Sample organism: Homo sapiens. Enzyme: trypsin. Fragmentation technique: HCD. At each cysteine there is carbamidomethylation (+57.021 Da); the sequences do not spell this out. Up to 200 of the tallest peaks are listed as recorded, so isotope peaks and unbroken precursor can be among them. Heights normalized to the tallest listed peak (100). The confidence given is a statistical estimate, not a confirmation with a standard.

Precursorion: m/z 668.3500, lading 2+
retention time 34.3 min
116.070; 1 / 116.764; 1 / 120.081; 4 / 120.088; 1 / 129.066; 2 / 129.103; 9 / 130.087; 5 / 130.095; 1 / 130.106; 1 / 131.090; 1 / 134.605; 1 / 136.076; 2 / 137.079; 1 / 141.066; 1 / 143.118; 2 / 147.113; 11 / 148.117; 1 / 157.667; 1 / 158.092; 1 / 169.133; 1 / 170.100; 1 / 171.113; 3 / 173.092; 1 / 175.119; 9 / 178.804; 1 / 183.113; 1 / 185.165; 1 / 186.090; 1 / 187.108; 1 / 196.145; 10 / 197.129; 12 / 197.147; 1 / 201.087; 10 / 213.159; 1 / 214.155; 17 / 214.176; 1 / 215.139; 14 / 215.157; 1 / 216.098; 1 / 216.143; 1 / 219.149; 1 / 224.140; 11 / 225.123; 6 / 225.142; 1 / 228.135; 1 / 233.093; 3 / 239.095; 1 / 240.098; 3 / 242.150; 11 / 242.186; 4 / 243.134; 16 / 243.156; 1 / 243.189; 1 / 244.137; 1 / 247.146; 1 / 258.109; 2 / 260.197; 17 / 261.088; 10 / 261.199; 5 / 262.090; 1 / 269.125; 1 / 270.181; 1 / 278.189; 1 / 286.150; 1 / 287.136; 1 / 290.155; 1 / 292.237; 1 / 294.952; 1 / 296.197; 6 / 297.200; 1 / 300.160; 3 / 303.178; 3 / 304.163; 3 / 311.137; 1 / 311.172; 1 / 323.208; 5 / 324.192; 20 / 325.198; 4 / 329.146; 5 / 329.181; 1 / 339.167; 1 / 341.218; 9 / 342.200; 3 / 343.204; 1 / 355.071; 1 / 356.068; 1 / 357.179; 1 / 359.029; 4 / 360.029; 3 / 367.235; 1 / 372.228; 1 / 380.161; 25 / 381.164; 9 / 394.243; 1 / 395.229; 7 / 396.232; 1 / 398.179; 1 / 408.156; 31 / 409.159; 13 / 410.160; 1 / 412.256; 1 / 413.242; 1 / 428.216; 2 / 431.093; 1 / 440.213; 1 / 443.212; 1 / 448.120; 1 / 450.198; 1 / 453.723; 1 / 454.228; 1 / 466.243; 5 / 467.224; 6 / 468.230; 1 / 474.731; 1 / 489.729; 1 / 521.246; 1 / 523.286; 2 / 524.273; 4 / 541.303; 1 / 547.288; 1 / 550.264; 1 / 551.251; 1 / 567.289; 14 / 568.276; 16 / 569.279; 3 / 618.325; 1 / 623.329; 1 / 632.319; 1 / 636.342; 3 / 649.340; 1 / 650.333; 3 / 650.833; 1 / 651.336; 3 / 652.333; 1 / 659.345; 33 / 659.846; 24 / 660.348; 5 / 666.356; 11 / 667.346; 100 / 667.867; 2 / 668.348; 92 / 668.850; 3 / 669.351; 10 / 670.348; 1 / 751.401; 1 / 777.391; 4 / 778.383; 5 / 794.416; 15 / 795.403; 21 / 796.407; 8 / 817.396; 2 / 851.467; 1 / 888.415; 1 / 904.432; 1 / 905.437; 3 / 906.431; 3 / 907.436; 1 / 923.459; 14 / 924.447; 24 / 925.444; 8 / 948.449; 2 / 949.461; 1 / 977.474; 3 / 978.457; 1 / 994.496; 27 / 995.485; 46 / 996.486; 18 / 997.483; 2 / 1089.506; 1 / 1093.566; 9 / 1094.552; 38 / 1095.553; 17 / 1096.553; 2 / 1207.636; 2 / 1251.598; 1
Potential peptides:
#1 QLVAEQVTYQ(deam)R | 0.85
#2 QLVAEQ(deam)VTYQR | 0.10
Chemical formula: C58H94N16O20 | Matched intensity: 53% | Backbone bonds with an ion: 9 of 10
Ions assigned under the best match: 136.076 imm Y; 137.079 imm Y isotope; 143.118 VA-CO internal; 158.092 y1-NH3; 171.113 VA internal; 173.092 AE-CO internal; 175.119 y1; 185.165 LV-CO internal; 201.087 AE internal; 213.159 LV internal; 214.155 a2; 215.157 a2 isotope; 224.140 b2-H2O; 225.123 b2-NH3; 225.142 b2-H2O isotope; 228.135 QV internal; 240.098 EQ-H2O internal; 242.150 b2; 243.156 b2 isotope; 258.109 EQ internal; 286.150 y2-H2O; 287.136 y2-NH3; 304.163 y2; 311.137 AEQ-H2O internal; 311.172 QVT-H2O internal; 323.208 b3-H2O; 324.192 b3-NH3; 325.198 b3-NH3 isotope; 329.146 AEQ internal; 329.181 QVT internal; 339.167 EQV-H2O internal; 341.218 b3; 357.179 EQV internal; 394.243 b4-H2O; 395.229 b4-NH3; 396.232 b4-NH3 isotope; 412.256 b4; 413.242 LVAE internal; 428.216 VAEQ internal; 450.198 y3-NH3; 453.723 y7-H2O 2+; 454.228 y7-H2O 2+ isotope; 467.224 y3; 468.230 y3 isotope; 489.729 y8-NH3 2+; 523.286 b5-H2O; 524.273 b5-NH3; 541.303 b5; 550.264 y4-H2O; 551.251 y4-NH3; 568.276 y4; 569.279 y4 isotope; 649.340 y5-H2O; 659.345 precursor-H2O 2+; 659.846 precursor-H2O 2+ isotope; 660.348 precursor-H2O 2+ 2nd isotope; 668.348 precursor 2+; 668.850 precursor 2+ isotope; 751.401 b7-NH3; 777.391 y6-H2O; 778.383 y6-NH3; 795.403 y6; 796.407 y6 isotope; 851.467 b8-H2O; 906.431 y7-H2O; 907.436 y7-H2O isotope; 924.447 y7; 925.444 y7 isotope; 977.474 y8-H2O; 978.457 y8-NH3; 995.485 y8; 996.486 y8 isotope; 997.483 y8 2nd isotope; 1094.552 y9; 1095.553 y9 isotope; 1096.553 y9 2nd isotope; 1207.636 y10